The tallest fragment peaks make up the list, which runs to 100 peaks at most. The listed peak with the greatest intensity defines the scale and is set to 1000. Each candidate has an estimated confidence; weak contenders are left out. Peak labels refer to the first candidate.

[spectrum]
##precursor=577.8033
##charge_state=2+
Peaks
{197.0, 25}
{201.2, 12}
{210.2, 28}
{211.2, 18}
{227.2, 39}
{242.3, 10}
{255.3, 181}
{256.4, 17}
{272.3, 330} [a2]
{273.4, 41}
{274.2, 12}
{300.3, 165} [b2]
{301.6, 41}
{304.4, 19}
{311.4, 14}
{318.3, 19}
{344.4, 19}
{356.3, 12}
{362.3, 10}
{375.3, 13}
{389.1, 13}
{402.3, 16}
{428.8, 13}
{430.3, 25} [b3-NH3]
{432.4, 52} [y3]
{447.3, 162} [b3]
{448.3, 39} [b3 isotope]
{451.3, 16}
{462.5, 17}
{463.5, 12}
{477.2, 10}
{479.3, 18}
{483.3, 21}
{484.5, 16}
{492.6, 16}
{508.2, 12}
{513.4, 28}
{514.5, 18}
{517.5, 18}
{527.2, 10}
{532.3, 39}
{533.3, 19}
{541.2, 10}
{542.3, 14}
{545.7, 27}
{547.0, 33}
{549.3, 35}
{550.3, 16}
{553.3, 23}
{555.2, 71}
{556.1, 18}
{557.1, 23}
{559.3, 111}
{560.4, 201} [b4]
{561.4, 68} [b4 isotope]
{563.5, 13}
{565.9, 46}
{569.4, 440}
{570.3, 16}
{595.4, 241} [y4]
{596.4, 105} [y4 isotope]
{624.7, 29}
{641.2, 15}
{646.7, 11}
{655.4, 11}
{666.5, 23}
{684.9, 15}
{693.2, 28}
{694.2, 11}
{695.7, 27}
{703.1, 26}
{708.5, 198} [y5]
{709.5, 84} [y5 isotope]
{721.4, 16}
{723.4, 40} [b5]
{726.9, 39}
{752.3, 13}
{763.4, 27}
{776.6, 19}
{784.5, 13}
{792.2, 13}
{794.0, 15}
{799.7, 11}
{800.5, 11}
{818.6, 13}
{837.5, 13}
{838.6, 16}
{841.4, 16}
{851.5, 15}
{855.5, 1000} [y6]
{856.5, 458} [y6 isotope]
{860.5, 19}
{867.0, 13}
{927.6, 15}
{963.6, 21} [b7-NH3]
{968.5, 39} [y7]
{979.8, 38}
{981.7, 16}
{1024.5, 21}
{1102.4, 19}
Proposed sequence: WIFLYQER (confident)
Modifications: none | Share of listed intensity explained: 58% | Bonds covered: 5 of 7 | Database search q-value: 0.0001 | Precursor neutral mass: 1153.592 Da | Residues whose order the peaks leave open: Q6-R8

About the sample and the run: Species listed for the study: Bathymodiolus thermophilus and Bathymodiolus azoricus. Conditions of this sample: material: gill tissue. Enzyme: trypsin. Low-resolution MS/MS; allow 0.5 m/z on fragment masses.